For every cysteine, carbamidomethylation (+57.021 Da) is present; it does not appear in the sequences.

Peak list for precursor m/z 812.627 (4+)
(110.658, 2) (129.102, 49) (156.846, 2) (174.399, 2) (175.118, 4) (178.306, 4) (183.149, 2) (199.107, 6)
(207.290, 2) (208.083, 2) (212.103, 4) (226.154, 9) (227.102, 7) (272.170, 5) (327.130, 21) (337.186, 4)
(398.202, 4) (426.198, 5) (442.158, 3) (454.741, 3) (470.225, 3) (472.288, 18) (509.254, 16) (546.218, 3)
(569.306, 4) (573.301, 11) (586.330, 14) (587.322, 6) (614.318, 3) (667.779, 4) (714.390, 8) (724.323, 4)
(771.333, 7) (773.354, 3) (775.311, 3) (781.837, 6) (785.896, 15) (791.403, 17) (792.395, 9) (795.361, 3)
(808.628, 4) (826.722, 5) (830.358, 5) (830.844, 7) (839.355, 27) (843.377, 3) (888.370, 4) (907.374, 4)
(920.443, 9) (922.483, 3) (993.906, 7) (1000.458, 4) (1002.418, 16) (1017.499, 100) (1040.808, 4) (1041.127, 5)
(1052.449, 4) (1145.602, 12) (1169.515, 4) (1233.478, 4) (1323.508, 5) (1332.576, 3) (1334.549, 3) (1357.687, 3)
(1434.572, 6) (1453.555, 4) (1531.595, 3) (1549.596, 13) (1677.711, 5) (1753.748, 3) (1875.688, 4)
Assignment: KPEDWDDREYIDDPNDVKPEGFDSIPR - firm, 99%
Modified residues: none
Explained intensity: 64%
Peak identities: y1 at 175.118 | PN internal at 212.103 | b2 at 226.154 | b4-17^2 at 227.102 | y2 at 272.170 | DPN internal at 327.130 | b3-18 at 337.186 | PNDV internal at 426.198 | DDPN internal at 442.158 | b4 at 470.225 | y4 at 472.288 | y9^2 at 509.254 | PEGFD internal at 546.218 | y5-18 at 569.306 | y10^2 at 573.301 | y5 at 587.322 | y11-17^2 at 614.318 | b10^2 at 667.779 | b11^2 at 724.323 | b6 at 771.333 | b12^2 at 781.837 | y14^2 at 785.896 | y7 at 791.403 | b13-18^2 at 830.358 | b13-17^2 at 830.844 | b13^2 at 839.355 | y8 at 920.443 | b16-17^2 at 993.906 | y9-17 at 1000.458 | b16^2 at 1002.418 | y9 at 1017.499 | y10 at 1145.602 | b10 at 1334.549 | b13 at 1677.711

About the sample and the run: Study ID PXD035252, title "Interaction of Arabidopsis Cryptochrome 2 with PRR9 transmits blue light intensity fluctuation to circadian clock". Biological source: Arabidopsis thaliana. The sample: genotype: PRR9:PRR9-GFP transgenic; material: seedlings; treatment: blue light 40 µmol m-2 s-1; time: 5 h blue light from ZT0 (ZT5); medium: MS medium with 3% sucrose; extract: GFP-Trap immunoprecipitation of PRR9-GFP, on-bead trypsin digest. The proteins underwent trypsin digestion. Note that the data were acquired on Orbitrap Fusion Lumos with HCD fragmentation.